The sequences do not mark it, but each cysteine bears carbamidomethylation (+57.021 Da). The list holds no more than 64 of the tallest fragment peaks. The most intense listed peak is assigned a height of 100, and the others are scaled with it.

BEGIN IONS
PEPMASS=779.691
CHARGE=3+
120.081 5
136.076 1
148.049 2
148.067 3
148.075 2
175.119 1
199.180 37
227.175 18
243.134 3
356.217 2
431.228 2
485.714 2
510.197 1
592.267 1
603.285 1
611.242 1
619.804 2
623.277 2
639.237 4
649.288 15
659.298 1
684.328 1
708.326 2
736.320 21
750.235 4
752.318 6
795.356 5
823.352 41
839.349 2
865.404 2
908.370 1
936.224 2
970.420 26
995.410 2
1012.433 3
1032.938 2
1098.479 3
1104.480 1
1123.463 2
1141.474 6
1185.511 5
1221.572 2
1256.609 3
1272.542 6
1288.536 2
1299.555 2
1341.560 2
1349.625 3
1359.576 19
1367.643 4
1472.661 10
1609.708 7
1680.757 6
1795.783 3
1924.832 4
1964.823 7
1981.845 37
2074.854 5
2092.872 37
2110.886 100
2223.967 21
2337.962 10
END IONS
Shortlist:
- LLEGEDAHLSSSQFSSGS(+27.99)QSSR | speculative
- LLEGEDAHLSSSQFSSGSQS(+27.99)SR | speculative
- LLEGEDAHLSSSQFSSGSQSS(+27.99)R | speculative
Labelled peaks (first sequence):
m/z 175.119: y1
m/z 592.267: y5
m/z 649.288: y6
m/z 736.320: y7
m/z 823.352: y8
m/z 970.420: y9
m/z 485.714: y9^2
m/z 1098.479: y10
m/z 1185.511: y11
m/z 1272.542: y12
m/z 1359.576: y13
m/z 1472.661: y14
m/z 1609.708: y15
m/z 1680.757: y16
m/z 1795.783: y17
m/z 1924.832: y18
m/z 1981.845: y19
m/z 2110.886: y20
m/z 2223.967: y21
m/z 227.175: b2
m/z 356.217: b3
m/z 865.404: b8
m/z 1367.643: b13
m/z 684.328: b13^2
m/z 1341.560: y13-H2O
m/z 1964.823: y19-NH3
m/z 2092.872: y20-H2O
m/z 1221.572: b12-H2O
m/z 1349.625: b13-H2O
m/z 199.180: a2
m/z 243.134: internal LE
m/z 120.081: imm. F

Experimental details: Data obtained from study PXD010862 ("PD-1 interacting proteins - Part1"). This one is from Mus musculus. Sample details: material: CD4+ effector T cells; extract: Strep-Tactin affinity purification of PD-1 complexes. The digest was prepared with trypsin. Instrument: Orbitrap Fusion Lumos. These are deconvoluted peaks, so an ion of higher charge, the precursor included, can appear at its 1+ m/z.